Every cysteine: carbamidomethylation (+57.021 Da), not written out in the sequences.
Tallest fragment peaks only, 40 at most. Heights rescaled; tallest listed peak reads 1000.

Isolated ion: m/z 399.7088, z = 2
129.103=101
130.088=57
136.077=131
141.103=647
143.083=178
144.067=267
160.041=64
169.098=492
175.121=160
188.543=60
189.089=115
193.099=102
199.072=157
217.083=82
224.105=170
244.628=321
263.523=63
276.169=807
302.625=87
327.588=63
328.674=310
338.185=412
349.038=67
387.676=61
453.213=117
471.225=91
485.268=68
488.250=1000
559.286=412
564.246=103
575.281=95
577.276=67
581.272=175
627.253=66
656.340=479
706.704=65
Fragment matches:
141.10,internal-AP-28
143.08,b2
169.10,internal-AP
175.12,y1
189.09,internal-DT-28
199.07,internal-DT-18
217.08,internal-DT
244.63,y4^2
276.17,y2
328.67,y6^2
471.23,y4-17
488.25,y4
559.29,y5
656.34,y6
Leading candidate: AAPAPDTR
Match confidence: 99%
PTMs: none | Elemental formula: C33H55N11O12 | Mass error: -0.1 ppm | Explained intensity: 68% | Cleavages seen: 5 of 7 | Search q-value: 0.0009 | Source protein: ubiquitinyl hydrolase 1 (LOC113501340, A0A7E5WC24) | Residues: 694-701 | Order not shown by the fragments: P5-D6

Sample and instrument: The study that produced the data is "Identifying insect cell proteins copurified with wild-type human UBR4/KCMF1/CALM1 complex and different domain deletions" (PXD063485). Species: Trichoplusia ni. Experimental condition: strain: High Five cells; material: purified recombinant human UBR4/KCMF1/CALM1 complex with copurified insect proteins; extract: HisTrap affinity and size-exclusion purification. Digest: trypsin. Fragmentation: HCD; instrument: Orbitrap Exploris 480.